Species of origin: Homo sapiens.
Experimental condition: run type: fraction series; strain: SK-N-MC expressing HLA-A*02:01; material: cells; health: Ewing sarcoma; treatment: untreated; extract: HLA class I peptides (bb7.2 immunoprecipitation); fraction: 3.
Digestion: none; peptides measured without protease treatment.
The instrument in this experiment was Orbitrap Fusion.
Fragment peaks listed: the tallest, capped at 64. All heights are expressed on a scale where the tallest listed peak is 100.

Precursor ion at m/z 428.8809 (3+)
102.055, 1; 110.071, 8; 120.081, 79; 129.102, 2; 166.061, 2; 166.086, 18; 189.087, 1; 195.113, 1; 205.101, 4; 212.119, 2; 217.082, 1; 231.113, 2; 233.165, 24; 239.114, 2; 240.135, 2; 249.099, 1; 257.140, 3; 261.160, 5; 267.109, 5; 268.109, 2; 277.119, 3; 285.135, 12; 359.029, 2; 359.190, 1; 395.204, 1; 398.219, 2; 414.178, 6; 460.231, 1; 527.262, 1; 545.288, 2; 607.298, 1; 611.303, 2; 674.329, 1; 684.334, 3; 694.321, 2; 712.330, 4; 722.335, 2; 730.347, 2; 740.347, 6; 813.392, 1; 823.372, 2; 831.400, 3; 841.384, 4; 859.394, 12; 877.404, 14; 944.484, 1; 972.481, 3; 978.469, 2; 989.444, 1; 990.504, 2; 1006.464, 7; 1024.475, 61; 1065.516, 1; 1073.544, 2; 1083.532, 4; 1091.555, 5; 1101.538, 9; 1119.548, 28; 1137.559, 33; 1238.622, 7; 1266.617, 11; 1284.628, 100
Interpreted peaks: 102.055 -> immonium E | 110.071 -> immonium H | 120.081 -> immonium F | 166.086 -> y1+ | 189.087 -> internal TS | 217.082 -> internal SE | 233.165 -> a2+ | 239.114 -> internal HE-CO | 249.099 -> internal HE-H2O | 257.140 -> internal FH-CO | 261.160 -> b2+ | 267.109 -> internal HE | 277.119 -> y2-H2O+ | 285.135 -> internal FH | 359.190 -> internal EKT | 395.204 -> internal HEK | 398.219 -> internal IFH | 414.178 -> internal FHE | 527.262 -> internal IFHE | 545.288 -> b4+ | 611.303 -> y5+ | 674.329 -> b5+ | 722.335 -> y6-H2O+ | 740.347 -> y6+ | 859.394 -> y7-H2O+ | 877.404 -> y7+ | 990.504 -> b8+ | 1006.464 -> y8-H2O+ | 1024.475 -> y8+ | 1091.555 -> a9+ | 1101.538 -> b9-H2O+ | 1119.548 -> b9+ | 1137.559 -> y9+ | 1284.628 -> precursor+
Likeliest peptide: FIFHEKTSEF
ID confidence: 99%
Chemical formula: C62H85N13O17
Calculated mass: 1283.6186 Da
Precursor mass error: +1.7 ppm
Backbone bonds with an ion: 7 of 9
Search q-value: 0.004
Protein match: Cationic amino acid transporter 2 (SLC7A2, P52569)
Organism: Homo sapiens
Precursor neutral mass: 1283.621 Da
Order taken from the database: K6-S8